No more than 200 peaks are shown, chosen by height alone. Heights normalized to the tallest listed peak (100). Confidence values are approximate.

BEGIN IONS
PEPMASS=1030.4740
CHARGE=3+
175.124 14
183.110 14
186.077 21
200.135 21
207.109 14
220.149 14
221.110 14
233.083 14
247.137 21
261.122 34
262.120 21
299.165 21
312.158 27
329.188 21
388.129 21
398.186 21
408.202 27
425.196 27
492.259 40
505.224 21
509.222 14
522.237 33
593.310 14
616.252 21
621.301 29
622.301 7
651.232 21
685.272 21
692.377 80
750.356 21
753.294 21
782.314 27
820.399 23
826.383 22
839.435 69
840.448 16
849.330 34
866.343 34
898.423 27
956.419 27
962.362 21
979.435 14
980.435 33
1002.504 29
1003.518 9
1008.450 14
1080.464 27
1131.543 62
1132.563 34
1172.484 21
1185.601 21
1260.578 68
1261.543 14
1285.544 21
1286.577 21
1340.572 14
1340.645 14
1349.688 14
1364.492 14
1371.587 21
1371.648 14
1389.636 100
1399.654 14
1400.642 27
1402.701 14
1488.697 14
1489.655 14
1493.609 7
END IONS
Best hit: NLASDDSYITPYFNVEEEYFSIYGPR
Conf.: 99%
Other candidates: none found
Mods: none
Elemental formula: C142H197N31O47
Monoisotopic mass: 3088.3978 Da
Precursor mass error: +0.8 ppm
Intensity explained: 48%
Backbone bonds with an ion: 15 of 25
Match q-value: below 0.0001
Order not fixed by the main ion series: N1-A3, S4-D6, S7-Y8, P11-Y12, F13-N14, S21-I22, G24-R26
Peak labels:
y3	329.19
y4	492.26
y6	692.38
y7	839.44
y8	1002.50
y9	1131.54
y10	1260.58
y11	1389.64
y12	1488.70
b3	299.17
b6	616.25
b8	866.34
b9	979.44
b10	1080.46
b12	1340.57
y11-H2O	1371.65
y21-NH3²⁺	1286.58
b7-H2O	685.27
b8-NH3	849.33
int. PY	261.12
int. FN	262.12
int. PYFNV	621.30
int. PYFNV 13C	622.30

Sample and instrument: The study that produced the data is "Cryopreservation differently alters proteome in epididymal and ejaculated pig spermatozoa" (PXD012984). The analysed material came from Sus scrofa domesticus. Sample details: material: spermatozoa. The digesting enzyme was trypsin. MS instrument: TripleTOF 5600.